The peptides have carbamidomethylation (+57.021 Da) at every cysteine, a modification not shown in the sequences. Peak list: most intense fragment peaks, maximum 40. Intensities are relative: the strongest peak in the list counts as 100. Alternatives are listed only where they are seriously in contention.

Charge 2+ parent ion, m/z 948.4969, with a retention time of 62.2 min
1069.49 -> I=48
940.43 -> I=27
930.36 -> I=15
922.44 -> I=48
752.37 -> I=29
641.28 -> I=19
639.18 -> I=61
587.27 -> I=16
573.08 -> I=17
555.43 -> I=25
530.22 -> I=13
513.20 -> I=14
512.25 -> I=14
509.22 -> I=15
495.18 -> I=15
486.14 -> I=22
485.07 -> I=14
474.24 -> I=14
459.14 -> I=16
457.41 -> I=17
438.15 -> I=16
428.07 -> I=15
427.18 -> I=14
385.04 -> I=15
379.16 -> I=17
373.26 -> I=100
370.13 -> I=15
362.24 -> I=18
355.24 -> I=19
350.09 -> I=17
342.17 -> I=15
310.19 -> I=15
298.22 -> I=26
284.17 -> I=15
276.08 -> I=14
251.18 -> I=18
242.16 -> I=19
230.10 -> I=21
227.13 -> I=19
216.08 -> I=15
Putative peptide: TPVSQQWFGILPYGFR
Conf.: 0.99
Alternative assignments: none
PTMs: none; Molecular formula: C92H130N22O22; Monoisotopic mass: 1894.9730 Da; Precursor error: +3.3 ppm; Share of listed intensity explained: 33%; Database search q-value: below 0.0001; Organism: Bacillus subtilis; Measured neutral mass: 1894.979 Da
Ions assigned: y5 at 639.18, y8 at 922.44, y9 at 1069.49, y6 at 752.37, b3 at 298.22, b6 at 641.28, y3 at 379.16, b5-H2O at 495.18, b4 at 385.04, b5 at 513.20

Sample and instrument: Sample organism: Bacillus subtilis subsp. subtilis NCIB 3610 = ATCC 6051 = DSM 10. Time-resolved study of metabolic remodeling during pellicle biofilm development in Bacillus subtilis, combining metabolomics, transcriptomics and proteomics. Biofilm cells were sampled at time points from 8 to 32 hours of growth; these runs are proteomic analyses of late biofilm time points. Sample details: strain: NCIB 3610; material: pellicle biofilm cells; time: 32 h. The protease used was trypsin. Fragmentation type: HCD. Low-resolution MS/MS; allow 0.5 m/z on fragment masses.